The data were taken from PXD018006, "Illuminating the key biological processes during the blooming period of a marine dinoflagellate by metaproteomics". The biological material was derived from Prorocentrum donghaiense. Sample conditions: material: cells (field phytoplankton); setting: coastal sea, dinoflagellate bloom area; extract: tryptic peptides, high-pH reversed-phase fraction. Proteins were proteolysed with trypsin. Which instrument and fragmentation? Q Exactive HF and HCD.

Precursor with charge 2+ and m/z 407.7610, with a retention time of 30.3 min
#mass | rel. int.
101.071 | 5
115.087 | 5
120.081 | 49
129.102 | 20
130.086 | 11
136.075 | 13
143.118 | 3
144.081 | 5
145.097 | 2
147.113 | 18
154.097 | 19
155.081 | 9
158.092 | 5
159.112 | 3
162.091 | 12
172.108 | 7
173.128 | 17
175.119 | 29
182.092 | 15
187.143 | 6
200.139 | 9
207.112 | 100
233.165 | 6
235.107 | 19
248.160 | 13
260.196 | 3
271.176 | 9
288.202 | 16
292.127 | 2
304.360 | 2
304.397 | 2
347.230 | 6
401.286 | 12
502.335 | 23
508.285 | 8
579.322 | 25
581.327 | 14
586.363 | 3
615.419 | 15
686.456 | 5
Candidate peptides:
1. QALTIIR | 0.90
Modifications: none | Molecular formula: C36H67N11O10 | Calculated mass: 813.5072 Da | Precursor mass error: +0.3 ppm | Intensity explained: 26% | Cleavages seen: 6 of 6 | Precursor neutral mass: 813.507 Da | Order not fixed by the main ion series: none
Labelled peaks: {"y1": 175.119, "y4": 502.335, "y2": 288.202, "y5": 615.419, "b2-H2O": 182.092, "y3": 401.286, "y2-NH3": 271.176, "a2": 172.108, "y6": 686.456, "a1": 101.071, "y1-NH3": 158.092}